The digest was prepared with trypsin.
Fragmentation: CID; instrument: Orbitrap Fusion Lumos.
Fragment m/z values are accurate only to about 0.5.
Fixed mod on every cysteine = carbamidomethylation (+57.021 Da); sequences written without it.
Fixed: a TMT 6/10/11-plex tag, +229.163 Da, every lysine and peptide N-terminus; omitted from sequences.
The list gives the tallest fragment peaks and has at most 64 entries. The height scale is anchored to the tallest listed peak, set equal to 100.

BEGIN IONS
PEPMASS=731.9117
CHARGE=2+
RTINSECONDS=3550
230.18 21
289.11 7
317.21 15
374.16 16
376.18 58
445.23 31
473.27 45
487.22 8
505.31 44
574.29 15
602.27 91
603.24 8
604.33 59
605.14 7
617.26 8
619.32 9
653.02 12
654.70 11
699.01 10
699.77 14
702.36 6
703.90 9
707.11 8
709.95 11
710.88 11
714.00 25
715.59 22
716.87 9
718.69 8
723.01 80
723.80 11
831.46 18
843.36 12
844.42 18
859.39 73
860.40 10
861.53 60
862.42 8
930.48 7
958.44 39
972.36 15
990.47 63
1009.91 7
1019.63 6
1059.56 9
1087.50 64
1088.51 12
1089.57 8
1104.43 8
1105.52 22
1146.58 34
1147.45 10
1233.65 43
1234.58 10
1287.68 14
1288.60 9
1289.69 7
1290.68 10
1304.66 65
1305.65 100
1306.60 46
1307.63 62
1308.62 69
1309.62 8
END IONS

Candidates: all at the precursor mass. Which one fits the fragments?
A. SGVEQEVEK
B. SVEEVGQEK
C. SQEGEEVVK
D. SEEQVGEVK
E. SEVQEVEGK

A
b and y ions matched: 15 for A, 7 for B, 7 for C, 8 for D and 5 for E.

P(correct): 0.99
Annotated peaks: {"a(1)": 289.11, "b(1)": 317.21, "b(2)": 374.16, "y(1)": 376.18, "a(3)": 445.23, "b(3)": 473.27, "y(2)-H2O": 487.22, "y(2)": 505.31, "a(4) or y(8)²⁺": 574.29, "b(4)": 602.27, "b(4) M+1": 603.24, "y(3)": 604.33, "y(3) M+1": 605.14, "a(5)": 702.36, "precursor-H2O²⁺": 723.01, "y(5)-H2O": 843.36, "y(5)-NH3": 844.42, "b(6)": 859.39, "b(6) M+1": 860.40, "y(5)": 861.53, "y(5) M+1": 862.42, "a(7)": 930.48, "b(7)": 958.44, "y(6)": 990.47, "a(8)": 1059.56, "b(8)": 1087.50, "b(8) M+1": 1088.51, "y(8)": 1146.58, "y(8) M+1": 1147.45}